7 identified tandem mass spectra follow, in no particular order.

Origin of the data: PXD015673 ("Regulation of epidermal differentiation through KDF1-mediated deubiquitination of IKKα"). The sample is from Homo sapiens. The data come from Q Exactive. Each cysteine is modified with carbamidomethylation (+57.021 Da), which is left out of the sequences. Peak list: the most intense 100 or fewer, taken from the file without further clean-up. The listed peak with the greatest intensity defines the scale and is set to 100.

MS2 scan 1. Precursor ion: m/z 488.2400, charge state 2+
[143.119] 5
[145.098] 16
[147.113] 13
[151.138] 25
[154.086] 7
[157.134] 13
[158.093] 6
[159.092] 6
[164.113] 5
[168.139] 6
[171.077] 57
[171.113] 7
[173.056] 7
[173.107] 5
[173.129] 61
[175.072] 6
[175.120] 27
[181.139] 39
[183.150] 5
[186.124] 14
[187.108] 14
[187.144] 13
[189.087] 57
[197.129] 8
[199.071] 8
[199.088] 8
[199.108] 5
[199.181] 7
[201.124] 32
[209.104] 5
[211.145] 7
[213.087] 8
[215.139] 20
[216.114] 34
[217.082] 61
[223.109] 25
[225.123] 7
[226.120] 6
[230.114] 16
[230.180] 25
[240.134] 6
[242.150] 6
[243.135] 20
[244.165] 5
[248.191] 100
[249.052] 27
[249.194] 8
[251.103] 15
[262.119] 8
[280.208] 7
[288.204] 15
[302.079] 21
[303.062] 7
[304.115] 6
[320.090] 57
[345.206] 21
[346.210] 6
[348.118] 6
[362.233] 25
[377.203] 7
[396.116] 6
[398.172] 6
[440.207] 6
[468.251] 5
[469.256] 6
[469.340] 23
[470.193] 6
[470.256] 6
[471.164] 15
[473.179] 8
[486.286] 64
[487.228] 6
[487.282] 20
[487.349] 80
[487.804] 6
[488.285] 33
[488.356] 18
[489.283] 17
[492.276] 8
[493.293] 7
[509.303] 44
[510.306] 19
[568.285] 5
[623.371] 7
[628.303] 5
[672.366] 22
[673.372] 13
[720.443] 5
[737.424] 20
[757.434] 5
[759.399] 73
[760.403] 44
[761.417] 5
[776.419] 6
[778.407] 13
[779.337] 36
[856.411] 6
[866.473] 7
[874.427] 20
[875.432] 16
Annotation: y1 (151.138), y2 (248.191), y3 (362.233), y4 (509.303), y5 (672.366), y6 (759.399), y7 (874.427), b2 (217.082), b3 (304.115), y2-H2O (230.180), y3-NH3 (345.206), y4-NH3 (492.276), y7-H2O (856.411), b2-H2O (199.071), a2 (189.087), internal SYF (398.172), y2 isotope (249.194), y3-NH3 isotope (346.210), y4 isotope (510.306), y5 isotope (673.372), y6 isotope (760.403), y6 2nd isotope (761.417), y7 isotope (875.432)
Candidates, best first:
#1 TDSYFNPK[Label:2H(4)] (0.99)
Neutral mass: 974.465 Da
Order not fixed by the main ion series: none

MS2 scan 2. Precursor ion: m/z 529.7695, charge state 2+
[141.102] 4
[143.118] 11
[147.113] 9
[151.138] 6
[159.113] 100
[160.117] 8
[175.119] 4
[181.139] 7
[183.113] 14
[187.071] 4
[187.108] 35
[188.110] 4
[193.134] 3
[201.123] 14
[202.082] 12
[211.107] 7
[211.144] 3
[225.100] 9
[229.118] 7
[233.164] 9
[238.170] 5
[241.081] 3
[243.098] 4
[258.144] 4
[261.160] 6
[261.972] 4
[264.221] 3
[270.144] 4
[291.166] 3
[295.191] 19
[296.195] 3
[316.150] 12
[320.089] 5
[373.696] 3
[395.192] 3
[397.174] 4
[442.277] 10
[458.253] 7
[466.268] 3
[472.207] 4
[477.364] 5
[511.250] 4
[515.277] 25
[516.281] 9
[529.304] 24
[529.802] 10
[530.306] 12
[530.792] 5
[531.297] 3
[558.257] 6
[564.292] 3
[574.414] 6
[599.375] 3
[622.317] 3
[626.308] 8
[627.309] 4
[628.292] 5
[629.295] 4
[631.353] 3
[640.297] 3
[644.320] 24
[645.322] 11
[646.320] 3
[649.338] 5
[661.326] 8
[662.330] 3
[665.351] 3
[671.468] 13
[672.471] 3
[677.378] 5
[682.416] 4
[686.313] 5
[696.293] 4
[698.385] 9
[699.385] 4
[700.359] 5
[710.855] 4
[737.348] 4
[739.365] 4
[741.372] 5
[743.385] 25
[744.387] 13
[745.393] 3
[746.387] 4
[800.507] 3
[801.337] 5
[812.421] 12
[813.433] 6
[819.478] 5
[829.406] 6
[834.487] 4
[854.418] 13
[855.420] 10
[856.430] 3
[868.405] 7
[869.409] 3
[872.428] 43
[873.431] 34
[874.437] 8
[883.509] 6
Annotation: y1 (151.138), y2 (238.170), y3 (295.191), y4 (458.253), y5 (515.277), y5 2+ (258.144), y6 (644.320), y7 (743.385), y8 (872.428), b2 (187.108), b3 (316.150), y6-H2O (626.308), y8-H2O (854.418), a2 (159.113), internal EG (187.071), internal VE-CO (201.123), internal VE-H2O (211.107), internal VE (229.118), a2 isotope (160.117), b2 isotope (188.110), y3 isotope (296.195), y5 isotope (516.281), y6-H2O isotope (627.309), y6 isotope (645.322), y6 2nd isotope (646.320), y7 isotope (744.387), y7 2nd isotope (745.393), y8-H2O isotope (855.420), y8-H2O 2nd isotope (856.430), y8 isotope (873.431), y8 2nd isotope (874.437)
Candidates, best first:
#1 SVEVEGYGSK[Label:2H(4)] (0.99)
Neutral mass: 1057.524 Da
Order not fixed by the main ion series: S1-V2

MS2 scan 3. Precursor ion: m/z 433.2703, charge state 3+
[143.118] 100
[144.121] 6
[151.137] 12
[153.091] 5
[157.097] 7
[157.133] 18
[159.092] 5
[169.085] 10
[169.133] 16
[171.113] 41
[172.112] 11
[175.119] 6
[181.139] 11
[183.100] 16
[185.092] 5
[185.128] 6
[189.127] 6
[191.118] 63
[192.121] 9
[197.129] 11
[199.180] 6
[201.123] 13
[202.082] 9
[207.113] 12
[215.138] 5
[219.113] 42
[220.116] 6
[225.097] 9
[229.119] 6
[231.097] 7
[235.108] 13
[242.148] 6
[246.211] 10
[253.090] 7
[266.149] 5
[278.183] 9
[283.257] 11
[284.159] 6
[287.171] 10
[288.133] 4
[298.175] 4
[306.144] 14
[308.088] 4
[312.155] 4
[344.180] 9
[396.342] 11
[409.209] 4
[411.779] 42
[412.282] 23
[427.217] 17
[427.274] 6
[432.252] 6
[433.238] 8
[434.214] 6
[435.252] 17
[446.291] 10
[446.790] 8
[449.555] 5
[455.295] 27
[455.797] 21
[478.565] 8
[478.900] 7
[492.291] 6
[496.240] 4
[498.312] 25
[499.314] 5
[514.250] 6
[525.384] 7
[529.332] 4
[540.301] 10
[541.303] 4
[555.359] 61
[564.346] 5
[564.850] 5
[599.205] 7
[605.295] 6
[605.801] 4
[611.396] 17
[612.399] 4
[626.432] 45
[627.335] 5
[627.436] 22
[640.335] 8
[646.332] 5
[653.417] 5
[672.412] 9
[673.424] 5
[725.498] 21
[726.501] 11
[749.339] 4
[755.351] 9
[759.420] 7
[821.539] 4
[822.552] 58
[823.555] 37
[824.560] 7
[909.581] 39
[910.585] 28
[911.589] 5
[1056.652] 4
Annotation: y1 (151.137), y2 (283.257), y3 (396.342), y4 (525.384), y5 (626.432), y6 (725.498), y7 (822.552), y7 2+ (411.779), y8 (909.581), y8 2+ (455.295), y9 (1056.652), y10 2+ (564.346), b2 (171.113), b3 (242.148), y8-H2O 2+ (446.291), a2 (143.118), internal SP-CO (157.097), internal PV-CO (169.133), internal SP (185.092), internal AF-CO (191.118), internal PV (197.129), internal VT (201.123), internal FS-CO (207.113), internal AF (219.113), internal TE (231.097), internal FS (235.108), internal LK[Label:2H(4)] (246.211), internal SPV-H2O (266.149), internal SPV (284.159), internal AFS-H2O (288.133), internal PVT (298.175), internal AFS (306.144), internal TEL (344.180), internal PVTE (427.217), internal PVTEL (540.301), internal PVTELK[Label:2H(4)] (672.412), a2 isotope (144.121), internal AF-CO isotope (192.121), internal AF isotope (220.116), y7 2+ isotope (412.282), y8-H2O 2+ isotope (446.790), y8 2+ isotope (455.797), internal PVTEL isotope (541.303), y10 2+ isotope (564.850), y5 isotope (627.436), internal PVTELK[Label:2H(4)] isotope (673.424), y6 isotope (726.501), y7 isotope (823.555), y7 2nd isotope (824.560), y8 isotope (910.585), y8 2nd isotope (911.589)
Candidates, best first:
#1 AVAFSPVTELK[Label:2H(4)]K[Label:2H(4)] (0.99)
Neutral mass: 1296.789 Da
Order not fixed by the main ion series: A1-V2

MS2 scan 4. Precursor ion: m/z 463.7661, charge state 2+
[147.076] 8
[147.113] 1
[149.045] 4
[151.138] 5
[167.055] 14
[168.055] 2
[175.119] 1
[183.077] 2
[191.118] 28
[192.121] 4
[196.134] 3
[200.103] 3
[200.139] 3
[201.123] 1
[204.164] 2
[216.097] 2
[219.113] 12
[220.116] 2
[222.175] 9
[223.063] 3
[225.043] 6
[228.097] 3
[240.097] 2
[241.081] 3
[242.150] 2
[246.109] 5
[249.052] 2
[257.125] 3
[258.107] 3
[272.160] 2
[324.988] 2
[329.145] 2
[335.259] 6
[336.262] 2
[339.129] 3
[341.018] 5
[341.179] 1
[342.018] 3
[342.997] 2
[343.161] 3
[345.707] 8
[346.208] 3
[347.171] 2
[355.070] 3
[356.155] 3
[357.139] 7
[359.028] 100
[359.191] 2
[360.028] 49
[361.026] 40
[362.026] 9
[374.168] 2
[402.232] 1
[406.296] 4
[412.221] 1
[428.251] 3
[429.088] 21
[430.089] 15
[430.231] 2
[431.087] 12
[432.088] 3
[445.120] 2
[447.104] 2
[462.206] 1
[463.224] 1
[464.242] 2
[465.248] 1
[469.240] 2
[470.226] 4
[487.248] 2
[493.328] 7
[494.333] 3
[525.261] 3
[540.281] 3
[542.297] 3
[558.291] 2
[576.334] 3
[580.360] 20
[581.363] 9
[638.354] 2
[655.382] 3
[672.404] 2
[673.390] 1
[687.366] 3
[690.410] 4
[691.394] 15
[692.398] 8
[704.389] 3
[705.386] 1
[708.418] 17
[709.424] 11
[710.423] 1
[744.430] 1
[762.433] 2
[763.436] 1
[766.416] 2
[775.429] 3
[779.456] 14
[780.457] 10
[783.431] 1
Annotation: y1 (151.138), y2 (222.175), y3 (335.259), y4 (406.296), y5 (493.328), y6 (580.360), y7 (708.418), y8 (779.456), b2 (219.113), b3 (347.171), y2-H2O (204.164), y7-H2O (690.410), y7-NH3 (691.394), y7-H2O 2+ (345.707), y8-NH3 (762.433), a2 (191.118), internal SSA-H2O (228.097), internal SSA (246.109), internal SAL (272.160), internal SSAL (359.191), internal AQSS (374.168), a2 isotope (192.121), b2 isotope (220.116), y3 isotope (336.262), y7-H2O 2+ isotope (346.208), y5 isotope (494.333), y6 isotope (581.363), y7-NH3 isotope (692.398), y7 isotope (709.424), y7 2nd isotope (710.423), y8-NH3 isotope (763.436), y8 isotope (780.457)
Candidates, best first:
#1 FAQSSALAK[Label:2H(4)] (0.99)
Neutral mass: 925.518 Da
Order not fixed by the main ion series: none

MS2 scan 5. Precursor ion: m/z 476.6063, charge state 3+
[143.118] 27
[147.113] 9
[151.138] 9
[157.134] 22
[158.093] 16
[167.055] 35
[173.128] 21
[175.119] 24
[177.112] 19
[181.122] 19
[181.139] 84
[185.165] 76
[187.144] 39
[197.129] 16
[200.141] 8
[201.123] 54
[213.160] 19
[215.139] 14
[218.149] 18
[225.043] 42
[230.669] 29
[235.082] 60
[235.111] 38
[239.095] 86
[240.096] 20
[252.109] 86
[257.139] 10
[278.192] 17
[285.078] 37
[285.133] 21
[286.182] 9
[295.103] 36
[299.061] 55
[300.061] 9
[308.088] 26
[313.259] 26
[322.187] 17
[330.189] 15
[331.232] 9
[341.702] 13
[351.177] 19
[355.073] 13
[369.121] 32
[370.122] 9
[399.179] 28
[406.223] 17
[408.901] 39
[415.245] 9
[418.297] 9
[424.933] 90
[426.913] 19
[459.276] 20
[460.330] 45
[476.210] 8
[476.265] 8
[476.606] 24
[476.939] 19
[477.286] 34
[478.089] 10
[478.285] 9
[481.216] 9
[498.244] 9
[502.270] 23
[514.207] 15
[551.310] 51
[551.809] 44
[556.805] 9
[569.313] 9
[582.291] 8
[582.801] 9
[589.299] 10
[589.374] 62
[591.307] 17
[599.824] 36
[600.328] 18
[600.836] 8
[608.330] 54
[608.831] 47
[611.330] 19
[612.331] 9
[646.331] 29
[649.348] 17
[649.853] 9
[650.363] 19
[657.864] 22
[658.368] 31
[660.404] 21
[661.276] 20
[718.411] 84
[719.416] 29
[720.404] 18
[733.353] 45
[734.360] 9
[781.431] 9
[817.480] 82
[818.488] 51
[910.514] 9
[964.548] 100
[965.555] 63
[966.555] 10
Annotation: y1 (181.139), y2 (313.259), y2 2+ (157.134), y3 (460.330), y3 2+ (230.669), y4 (589.374), y5 (718.411), y6 (817.480), y7 (964.548), y8 2+ (551.310), y9 2+ (608.330), y10 2+ (657.864), b2 (213.160), b5 (611.330), y4-H2O 2+ (286.182), y9-NH3 2+ (599.824), y10-NH3 2+ (649.348), a2 (185.165), precursor 3+ (476.606), internal VNH (351.177), internal NHF (399.179), internal VNHF (498.244), precursor 3+ isotope (476.939), y8 2+ isotope (551.809), y9-NH3 2+ isotope (600.328), y9-NH3 2+ 2nd isotope (600.836), y9 2+ isotope (608.831), b5 isotope (612.331), y10-NH3 2+ isotope (649.853), y10 2+ isotope (658.368), y5 isotope (719.416), y6 isotope (818.488), y7 isotope (965.555), y7 2nd isotope (966.555)
Candidates, best first:
#1 LVNHFVEEFK[Label:2H(4)]R[Label:13C(6)] (0.99)
Neutral mass: 1426.797 Da
Order not fixed by the main ion series: none

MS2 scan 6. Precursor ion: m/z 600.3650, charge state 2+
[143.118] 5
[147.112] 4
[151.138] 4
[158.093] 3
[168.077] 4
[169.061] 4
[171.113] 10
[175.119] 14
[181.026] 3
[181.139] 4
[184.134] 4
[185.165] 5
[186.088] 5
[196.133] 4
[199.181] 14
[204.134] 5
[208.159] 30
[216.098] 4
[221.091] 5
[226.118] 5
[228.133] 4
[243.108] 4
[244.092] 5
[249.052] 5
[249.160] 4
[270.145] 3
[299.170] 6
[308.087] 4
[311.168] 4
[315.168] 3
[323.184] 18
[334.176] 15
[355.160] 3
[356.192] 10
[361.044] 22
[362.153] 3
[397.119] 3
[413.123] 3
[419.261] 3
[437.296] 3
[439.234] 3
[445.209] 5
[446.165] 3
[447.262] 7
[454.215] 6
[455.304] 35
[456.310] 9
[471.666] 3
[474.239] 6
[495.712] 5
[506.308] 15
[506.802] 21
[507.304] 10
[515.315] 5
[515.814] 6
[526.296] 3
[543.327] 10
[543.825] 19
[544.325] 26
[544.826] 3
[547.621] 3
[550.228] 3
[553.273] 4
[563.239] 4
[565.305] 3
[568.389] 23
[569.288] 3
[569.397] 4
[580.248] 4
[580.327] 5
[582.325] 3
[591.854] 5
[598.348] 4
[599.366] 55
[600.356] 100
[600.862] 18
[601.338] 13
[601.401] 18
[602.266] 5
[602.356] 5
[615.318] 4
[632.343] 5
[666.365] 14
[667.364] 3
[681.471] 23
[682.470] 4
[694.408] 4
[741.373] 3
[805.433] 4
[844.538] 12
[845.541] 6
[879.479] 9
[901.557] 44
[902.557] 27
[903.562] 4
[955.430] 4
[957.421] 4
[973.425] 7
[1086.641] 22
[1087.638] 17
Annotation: y1 (151.138), y2 (208.159), y3 (323.184), y4 (455.304), y5 (568.389), y6 (681.471), y7 (844.538), y8 (901.557), y9 2+ (515.315), y10 (1086.641), y10 2+ (543.825), b2 (171.113), b3 (299.170), b4 (356.192), b6 (632.343), y4-H2O (437.296), y9-H2O 2+ (506.308), y9-NH3 2+ (506.802), b6-NH3 (615.318), a2 (143.118), precursor-NH3 2+ (591.854), precursor 2+ (600.356), internal GQ-CO (158.093), internal GQ (186.088), internal GY (221.091), internal GQG (243.108), internal GYL (334.176), internal GYLI (447.262), y4 isotope (456.310), y9-NH3 2+ isotope (507.304), y9 2+ isotope (515.814), y5 isotope (569.397), precursor 2+ isotope (600.862), y6 isotope (682.470), y7 isotope (845.541), y8 isotope (902.557), y8 2nd isotope (903.562), y10 isotope (1087.638)
Candidates, best first:
#1 IGQGYLIK[Label:2H(4)]DGK[Label:2H(4)] (0.99)
Neutral mass: 1198.715 Da
Order not fixed by the main ion series: none

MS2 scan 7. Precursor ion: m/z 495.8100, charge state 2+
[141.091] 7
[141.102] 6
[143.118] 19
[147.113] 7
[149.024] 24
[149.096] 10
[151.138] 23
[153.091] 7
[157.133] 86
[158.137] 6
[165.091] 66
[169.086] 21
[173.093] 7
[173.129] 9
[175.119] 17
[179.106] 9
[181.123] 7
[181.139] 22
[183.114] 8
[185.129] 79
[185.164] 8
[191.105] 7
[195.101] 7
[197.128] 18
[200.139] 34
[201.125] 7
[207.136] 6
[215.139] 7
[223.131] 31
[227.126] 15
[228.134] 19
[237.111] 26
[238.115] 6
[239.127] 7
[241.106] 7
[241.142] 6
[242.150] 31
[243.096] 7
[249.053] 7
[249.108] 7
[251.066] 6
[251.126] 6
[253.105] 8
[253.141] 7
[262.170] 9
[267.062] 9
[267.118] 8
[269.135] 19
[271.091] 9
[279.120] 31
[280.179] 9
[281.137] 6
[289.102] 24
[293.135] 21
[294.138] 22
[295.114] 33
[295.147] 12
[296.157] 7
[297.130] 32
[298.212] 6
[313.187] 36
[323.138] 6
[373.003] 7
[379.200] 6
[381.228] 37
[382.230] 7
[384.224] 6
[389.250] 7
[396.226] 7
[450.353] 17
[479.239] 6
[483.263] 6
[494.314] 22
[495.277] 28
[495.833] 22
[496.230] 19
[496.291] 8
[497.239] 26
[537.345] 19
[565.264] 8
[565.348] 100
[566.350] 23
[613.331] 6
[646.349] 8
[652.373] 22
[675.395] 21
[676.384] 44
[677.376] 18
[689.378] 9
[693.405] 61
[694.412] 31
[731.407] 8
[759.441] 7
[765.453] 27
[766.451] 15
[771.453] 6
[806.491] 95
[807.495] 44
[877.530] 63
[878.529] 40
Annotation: y1 (151.138), y2 (280.179), y3 (381.228), y5 (565.348), y6 (693.405), y7 (806.491), y8 (877.530), b2 (185.129), b3 (298.212), y2-H2O (262.170), y6-H2O (675.395), y6-NH3 (676.384), a2 (157.133), internal ALQ (313.187), internal ALQA (384.224), a2 isotope (158.137), y3 isotope (382.230), y5 isotope (566.350), y6-NH3 isotope (677.376), y6 isotope (694.412), y7 isotope (807.495), y8 isotope (878.529)
Candidates, best first:
#1 LALQALTEK[Label:2H(4)] (0.99)
Neutral mass: 989.605 Da
Order not fixed by the main ion series: A5-L6